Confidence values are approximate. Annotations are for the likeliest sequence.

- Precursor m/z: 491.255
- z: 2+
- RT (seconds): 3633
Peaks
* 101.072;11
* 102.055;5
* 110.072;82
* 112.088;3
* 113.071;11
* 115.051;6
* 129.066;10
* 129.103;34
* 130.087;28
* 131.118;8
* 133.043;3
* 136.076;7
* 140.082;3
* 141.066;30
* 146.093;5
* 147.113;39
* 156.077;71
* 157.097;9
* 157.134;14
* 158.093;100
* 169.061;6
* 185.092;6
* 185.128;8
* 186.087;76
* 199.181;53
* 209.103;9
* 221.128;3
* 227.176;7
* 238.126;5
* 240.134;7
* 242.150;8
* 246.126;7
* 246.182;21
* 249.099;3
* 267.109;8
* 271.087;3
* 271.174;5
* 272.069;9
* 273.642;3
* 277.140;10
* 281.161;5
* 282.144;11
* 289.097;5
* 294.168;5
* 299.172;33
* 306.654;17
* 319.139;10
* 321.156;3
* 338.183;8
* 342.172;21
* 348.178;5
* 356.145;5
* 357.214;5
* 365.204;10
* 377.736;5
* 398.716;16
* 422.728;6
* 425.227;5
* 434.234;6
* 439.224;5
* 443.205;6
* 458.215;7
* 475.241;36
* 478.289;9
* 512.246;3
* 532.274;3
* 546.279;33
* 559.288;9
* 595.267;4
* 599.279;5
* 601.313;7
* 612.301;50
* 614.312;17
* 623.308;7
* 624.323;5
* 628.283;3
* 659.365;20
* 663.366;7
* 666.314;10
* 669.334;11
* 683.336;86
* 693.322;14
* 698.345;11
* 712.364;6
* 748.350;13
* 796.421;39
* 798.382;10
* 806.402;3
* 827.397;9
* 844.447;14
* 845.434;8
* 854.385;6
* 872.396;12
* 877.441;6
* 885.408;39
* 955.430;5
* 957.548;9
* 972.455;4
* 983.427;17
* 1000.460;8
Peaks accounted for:
156.077	y_1
319.139	y_2
475.241	y_3
612.301	y_4
306.654	y_4++
683.336	y_5
342.172	y_5++
796.421	y_6
398.716	y_6++
434.234	y_7++
186.087	b_2
299.172	b_3
663.366	b_6
458.215	y_3-NH3
666.314	y_5-NH3
169.061	b_2-NH3
281.161	b_3-H2O
282.144	b_3-NH3
158.093	a_2
271.174	a_3
157.134	internal AL-CO
185.128	internal AL
209.103	internal AH
294.168	internal HR
365.204	internal AHR
478.289	internal LAHR
110.072	immonium H
112.088	immonium R-NH3
136.076	immonium Y
Sequence: NALAHRYH (firm, 99%)
Mods: none | Molecular formula: C43H64N16O11 | Calculated monoisotopic mass: 980.4940 Da | Bond coverage: 7 of 7 | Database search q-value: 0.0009 | Peptide ends: one end was not made by the enzyme | Stretches of unproven order: none

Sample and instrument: Organisms in this study: Homo sapiens and Mus musculus. Proteolysis was carried out with trypsin. Spectra were acquired by HCD fragmentation.